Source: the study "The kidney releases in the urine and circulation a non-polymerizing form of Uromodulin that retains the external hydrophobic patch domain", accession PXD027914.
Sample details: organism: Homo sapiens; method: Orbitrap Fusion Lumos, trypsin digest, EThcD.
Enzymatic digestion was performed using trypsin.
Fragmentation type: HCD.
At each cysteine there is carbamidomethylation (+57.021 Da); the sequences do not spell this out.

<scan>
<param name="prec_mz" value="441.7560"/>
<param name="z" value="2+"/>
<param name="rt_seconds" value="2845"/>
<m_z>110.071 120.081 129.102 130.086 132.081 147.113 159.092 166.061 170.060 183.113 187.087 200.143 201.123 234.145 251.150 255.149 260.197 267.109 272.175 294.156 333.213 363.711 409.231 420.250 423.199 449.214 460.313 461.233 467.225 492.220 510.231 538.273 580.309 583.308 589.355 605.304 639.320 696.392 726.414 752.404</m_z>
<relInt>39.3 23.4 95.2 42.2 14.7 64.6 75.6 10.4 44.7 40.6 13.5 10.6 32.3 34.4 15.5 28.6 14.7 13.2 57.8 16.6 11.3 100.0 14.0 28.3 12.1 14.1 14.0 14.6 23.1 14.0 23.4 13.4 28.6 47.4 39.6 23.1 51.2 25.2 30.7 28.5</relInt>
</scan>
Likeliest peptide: (+43.01)-IHESLLK
How sure: highly likely, 90%
Modifications: carbamylation on the N-terminus
Explained intensity: 51%
Bonds covered: 6 of 6
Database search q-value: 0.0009
Precursor neutral mass: 881.497 Da
Order taken from the database: none
What each peak is:
110.071  H immonium
129.102  a1
130.086  y1-NH3
147.113  y1
183.113  int(SL-H2O)
201.123  int(SL)
260.197  y2
267.109  int(HE)
294.156  b2
363.711  y6^2+
423.199  b3
460.313  y4
467.225  int(HESL)
492.220  b4-H2O
510.231  b4
589.355  y5
605.304  b5-H2O
726.414  y6